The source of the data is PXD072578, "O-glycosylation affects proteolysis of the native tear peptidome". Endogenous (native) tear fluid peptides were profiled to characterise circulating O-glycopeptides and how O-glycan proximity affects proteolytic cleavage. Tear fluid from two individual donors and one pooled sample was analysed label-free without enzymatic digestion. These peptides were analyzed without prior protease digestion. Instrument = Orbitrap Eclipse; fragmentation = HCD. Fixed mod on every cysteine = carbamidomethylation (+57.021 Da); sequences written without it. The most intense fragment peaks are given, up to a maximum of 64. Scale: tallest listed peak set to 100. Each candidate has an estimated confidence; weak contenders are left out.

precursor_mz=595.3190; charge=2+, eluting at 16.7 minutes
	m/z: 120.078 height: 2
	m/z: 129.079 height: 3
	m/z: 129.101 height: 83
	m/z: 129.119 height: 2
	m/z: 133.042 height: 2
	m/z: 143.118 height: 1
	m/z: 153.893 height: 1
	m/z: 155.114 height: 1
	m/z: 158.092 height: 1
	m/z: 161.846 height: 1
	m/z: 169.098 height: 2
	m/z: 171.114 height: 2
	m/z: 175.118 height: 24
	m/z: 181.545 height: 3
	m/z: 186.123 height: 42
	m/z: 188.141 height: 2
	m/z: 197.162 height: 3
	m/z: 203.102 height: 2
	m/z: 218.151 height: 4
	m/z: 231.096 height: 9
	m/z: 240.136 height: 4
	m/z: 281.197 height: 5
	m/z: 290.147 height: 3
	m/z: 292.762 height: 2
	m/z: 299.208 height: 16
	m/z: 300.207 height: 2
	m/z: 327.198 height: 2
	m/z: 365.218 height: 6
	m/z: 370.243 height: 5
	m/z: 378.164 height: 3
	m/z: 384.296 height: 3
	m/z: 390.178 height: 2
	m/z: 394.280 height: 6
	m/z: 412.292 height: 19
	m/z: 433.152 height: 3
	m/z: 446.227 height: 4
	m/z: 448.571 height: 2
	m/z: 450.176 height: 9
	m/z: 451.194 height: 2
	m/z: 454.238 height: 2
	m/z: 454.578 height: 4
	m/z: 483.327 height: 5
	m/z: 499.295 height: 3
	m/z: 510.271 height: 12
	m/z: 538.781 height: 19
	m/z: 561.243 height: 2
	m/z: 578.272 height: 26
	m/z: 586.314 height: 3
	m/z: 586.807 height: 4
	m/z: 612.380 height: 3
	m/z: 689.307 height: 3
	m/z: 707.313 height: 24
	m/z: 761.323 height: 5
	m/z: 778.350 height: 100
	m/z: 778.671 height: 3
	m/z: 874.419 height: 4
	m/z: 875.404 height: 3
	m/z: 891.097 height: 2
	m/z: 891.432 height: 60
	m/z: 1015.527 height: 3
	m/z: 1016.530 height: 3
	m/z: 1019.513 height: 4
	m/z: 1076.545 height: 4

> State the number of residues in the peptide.
Number of residues: 10.

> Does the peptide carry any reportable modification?
None to report.

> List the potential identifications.
LGKIAEKCDR
P(correct): 99%

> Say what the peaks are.
175.118: y1 +R, 290.147: y2 +D, 450.176: y3 +C, 578.272: y4 +K, 707.313: y5 +E, 778.350: y6 +A, 891.432: y7 +I, 446.227: y7++, 1019.513: y8 +K, 510.271: y8++, 1076.545: y9 +G, 538.781: y9++, 171.114: b2 +LG, 299.208: b3 +K, 412.292: b4 +I, 483.327: b5 +A, 612.380: b6 +E, 1015.527: b9 +KCD, 158.092: y1-NH3, 433.152: y3-NH3, 561.243: y4-NH3, 689.307: y5-H2O, 761.323: y6-NH3, 874.419: y7-NH3, 281.197: b3-H2O, 394.280: b4-H2O, 143.118: a2, 384.296: a4, 586.314: precursor-H2O++, 586.807: precursor-NH3++, 186.123: int GK, 370.243: int GKIA, 133.042: Imm-C(cam), 1016.530: b9 isotope

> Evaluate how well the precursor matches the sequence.
Error in ppm: -4.2 (calculated m/z 595.3215).